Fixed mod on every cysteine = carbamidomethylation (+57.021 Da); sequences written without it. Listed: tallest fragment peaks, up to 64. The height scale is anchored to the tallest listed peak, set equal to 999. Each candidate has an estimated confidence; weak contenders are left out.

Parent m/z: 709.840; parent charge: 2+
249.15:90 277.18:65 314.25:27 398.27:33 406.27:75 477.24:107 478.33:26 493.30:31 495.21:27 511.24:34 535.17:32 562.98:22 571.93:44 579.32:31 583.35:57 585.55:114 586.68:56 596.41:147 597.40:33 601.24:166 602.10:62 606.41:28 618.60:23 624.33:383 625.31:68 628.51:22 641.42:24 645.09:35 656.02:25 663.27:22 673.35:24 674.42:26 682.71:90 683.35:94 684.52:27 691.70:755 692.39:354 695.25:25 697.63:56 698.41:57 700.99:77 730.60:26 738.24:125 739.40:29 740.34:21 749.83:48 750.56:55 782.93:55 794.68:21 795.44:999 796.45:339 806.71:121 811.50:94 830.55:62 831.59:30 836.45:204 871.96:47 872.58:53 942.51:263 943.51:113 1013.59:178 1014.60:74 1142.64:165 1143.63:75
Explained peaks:
ion	m/z
y5	583.35
y6 +D	698.41
y7 +P	795.44
y7++	398.27
y8 +F	942.51
y9 +A	1013.59
y10 +E	1142.64
y10++	571.93
y11++ +L	628.51
b2 +YL	277.18
b3 +E	406.27
b4 +A	477.24
b5 +F	624.33
b7 +PD	836.45
b5-H2O	606.41
a2	249.15
a5	596.41
p-H2O++	700.99
b4 isotope	478.33
b5 isotope	625.31
y7 isotope	796.45
y8 isotope	943.51
y9 isotope	1014.60
y10 isotope	1143.63
Rank 1: YLEAFPDGGFFR
ID confidence: secure, 99%
Elemental formula: C69H91N15O18
Theoretical neutral mass: 1417.6667 Da
Share of listed intensity explained: 55%
Cleavages seen: 7 of 11
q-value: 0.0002
Species: Chlamydomonas reinhardtii
Neutral mass: 1417.665 Da

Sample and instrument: The sample comes from Chlamydomonas reinhardtii. Experimental condition: run type: fraction series; strain: UTEX 2337 (cell wall-less); material: whole cells; extract: nuclear extract (CelLytic PN kit); method: size exclusion fractionation (BioSep-SEC-s4000), Orbitrap Fusion; fraction: 27. The digesting enzyme was trypsin. Fragments were measured at unit resolution, so match them within 0.5 m/z.